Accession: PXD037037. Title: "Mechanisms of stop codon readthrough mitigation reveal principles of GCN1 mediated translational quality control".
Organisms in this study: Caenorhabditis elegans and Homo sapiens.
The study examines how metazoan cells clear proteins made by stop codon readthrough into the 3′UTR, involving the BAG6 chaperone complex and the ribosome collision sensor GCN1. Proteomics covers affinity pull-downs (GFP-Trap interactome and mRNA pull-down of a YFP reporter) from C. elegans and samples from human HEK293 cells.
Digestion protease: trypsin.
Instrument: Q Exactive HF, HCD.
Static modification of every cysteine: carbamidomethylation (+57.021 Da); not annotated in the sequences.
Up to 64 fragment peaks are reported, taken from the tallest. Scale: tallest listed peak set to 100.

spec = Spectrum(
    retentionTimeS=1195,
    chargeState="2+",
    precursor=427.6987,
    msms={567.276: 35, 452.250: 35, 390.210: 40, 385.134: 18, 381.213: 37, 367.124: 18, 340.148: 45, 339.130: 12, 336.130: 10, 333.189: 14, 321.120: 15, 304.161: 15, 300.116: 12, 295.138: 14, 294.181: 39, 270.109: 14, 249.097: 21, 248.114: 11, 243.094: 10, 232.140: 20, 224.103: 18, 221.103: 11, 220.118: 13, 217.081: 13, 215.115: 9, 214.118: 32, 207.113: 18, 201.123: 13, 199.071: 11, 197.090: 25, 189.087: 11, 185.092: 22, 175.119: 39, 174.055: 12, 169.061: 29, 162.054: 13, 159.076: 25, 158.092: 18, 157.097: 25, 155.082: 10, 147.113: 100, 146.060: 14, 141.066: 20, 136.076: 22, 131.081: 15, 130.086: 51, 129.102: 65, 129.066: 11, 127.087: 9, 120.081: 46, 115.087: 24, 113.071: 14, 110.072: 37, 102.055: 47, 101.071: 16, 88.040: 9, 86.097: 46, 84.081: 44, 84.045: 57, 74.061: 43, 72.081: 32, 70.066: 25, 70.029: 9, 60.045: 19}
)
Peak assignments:
147.113: y1
294.181: y2
381.213: y3
452.250: y4
567.276: y5
129.102: y1-H2O
130.086: y1-NH3
169.061: b2-H2O
270.109: b3-H2O
385.134: b4-H2O
102.055: a1
159.076: a2
60.045: imm(S)
74.061: imm(T)
84.045: imm(E-H2O)
84.081: imm(K-NH3)
88.040: imm(D)
120.081: imm(F)
Best match: EGTDASFK (very strong)
Chemical formula: C36H55N9O15
Mass error: +1.3 ppm
Matched intensity: 45%
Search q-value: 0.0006
From protein: DUF4362 domain-containing protein (y62h9a.4, Q9XWT4)
Residues: 146-153
Protein's organism: Caenorhabditis elegans
Measured neutral mass: 853.383 Da